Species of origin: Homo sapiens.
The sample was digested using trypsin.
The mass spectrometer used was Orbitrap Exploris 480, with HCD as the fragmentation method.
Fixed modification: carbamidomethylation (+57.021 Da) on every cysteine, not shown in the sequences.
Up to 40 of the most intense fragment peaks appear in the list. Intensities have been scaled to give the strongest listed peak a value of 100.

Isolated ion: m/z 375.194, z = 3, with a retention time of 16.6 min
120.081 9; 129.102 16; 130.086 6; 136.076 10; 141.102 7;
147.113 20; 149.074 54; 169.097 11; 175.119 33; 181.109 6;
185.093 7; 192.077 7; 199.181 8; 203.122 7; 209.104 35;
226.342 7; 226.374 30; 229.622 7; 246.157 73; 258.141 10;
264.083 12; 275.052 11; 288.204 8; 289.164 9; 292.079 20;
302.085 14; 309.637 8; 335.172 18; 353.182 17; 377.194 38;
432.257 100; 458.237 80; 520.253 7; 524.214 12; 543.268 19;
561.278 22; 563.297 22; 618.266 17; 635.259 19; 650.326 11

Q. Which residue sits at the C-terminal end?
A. R = arginine.

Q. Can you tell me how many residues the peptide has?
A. Its length is 11 residues.

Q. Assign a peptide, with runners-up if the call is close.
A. AHPAPSMGSLR (high, 99%)

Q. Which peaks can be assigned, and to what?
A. y1 at 175.12, y2 at 288.20, y4 at 432.26, y5 at 563.30, y6 at 650.33, y9++ at 458.24, b2 at 209.10, b4 at 377.19, b6 at 561.28, b6-H2O at 543.27, a2 at 181.11, int(PA-CO) at 141.10, int(PA) at 169.10, int(PS) at 185.09, int(PAPS) at 353.18

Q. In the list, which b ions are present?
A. b2, b4 and b6.

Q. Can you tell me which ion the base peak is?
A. Ion: y4. m/z: 432.257. Corresponds to the last 4 residues (GSLR), charge 1+.